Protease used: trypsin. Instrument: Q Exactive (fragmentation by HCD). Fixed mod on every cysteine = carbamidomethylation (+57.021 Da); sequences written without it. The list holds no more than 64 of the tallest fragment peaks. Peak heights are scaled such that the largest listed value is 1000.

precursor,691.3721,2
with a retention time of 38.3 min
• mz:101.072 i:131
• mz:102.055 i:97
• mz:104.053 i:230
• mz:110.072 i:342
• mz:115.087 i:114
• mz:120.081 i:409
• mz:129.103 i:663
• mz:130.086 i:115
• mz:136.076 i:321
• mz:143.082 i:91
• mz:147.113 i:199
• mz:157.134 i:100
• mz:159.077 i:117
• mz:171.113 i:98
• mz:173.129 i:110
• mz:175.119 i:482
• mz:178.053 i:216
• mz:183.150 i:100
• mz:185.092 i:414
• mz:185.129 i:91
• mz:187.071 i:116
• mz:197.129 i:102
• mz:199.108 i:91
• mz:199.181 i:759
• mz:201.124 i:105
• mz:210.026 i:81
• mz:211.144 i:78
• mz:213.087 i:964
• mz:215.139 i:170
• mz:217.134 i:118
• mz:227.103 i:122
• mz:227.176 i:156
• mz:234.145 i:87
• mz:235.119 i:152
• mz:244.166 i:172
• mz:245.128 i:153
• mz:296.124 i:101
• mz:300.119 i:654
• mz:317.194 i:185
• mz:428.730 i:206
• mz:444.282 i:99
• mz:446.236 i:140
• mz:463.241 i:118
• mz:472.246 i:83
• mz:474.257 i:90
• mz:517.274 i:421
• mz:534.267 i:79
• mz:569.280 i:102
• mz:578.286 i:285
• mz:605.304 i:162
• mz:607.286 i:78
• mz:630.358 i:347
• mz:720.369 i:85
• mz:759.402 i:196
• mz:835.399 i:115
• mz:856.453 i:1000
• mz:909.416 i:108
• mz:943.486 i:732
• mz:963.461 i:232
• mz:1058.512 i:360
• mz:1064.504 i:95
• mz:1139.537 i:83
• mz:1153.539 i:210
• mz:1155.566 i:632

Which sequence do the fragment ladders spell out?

With m/z 691.3721 and charge 2+, the precursor has a neutral mass of 1380.730 Da.

Starting from water plus a proton (19.018), the y series reads from the C-terminus:
y1 175.119: +156.101 = R
y3 317.194: +142.075 = a gap consistent with A + A
y4 446.236: +129.042 = E
y5 517.274: +71.038 = A
y6 630.358: +113.084 = L/I
y7 759.402: +129.044 = E
y8 856.453: +97.051 = P
y9 943.486: +87.033 = S
y10 1058.512: +115.026 = D
y11 1155.566: +97.054 = P
Last y ion to MH+: 226.17 = a gap consistent with L/I + L/I

Reading, N- to C-terminus: [226.17]PDSPELAE[142.075]R (unresolved stretches are given as masses). Mass does not tell L from I, so L stands for either.

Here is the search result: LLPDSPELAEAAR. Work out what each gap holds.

226.17: LL, 226.168 by calculation
142.075: AA, 142.074 by calculation
The peptide's calculated mass is 1380.725 Da.

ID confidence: 99%
Explained peaks: 856.453 -> y8 | 213.087 -> int(PD) | 199.181 -> a2 | 943.486 -> y9 | 300.119 -> int(PDS) | 1155.566 -> y11 | 175.119 -> y1 | 517.274 -> y5 | 185.092 -> int(SP) | 1058.512 -> y10 | 630.358 -> y6 | 578.286 -> y11^2 | 428.730 -> y8^2 | 759.402 -> y7 | 317.194 -> y3 | 227.176 -> b2 | 446.236 -> y4 | 227.103 -> int(PE) | 463.241 -> y9-H2O^2 | 115.087 -> int(AA-CO) | 569.280 -> y11-H2O^2 | 157.134 -> int(LA-CO) | 183.150 -> int(LP-CO) | 102.055 -> imm(E) | 199.108 -> int(PE-CO) | 143.082 -> int(AA) | 185.129 -> int(LA) | 472.246 -> y9^2 | 211.144 -> int(LP)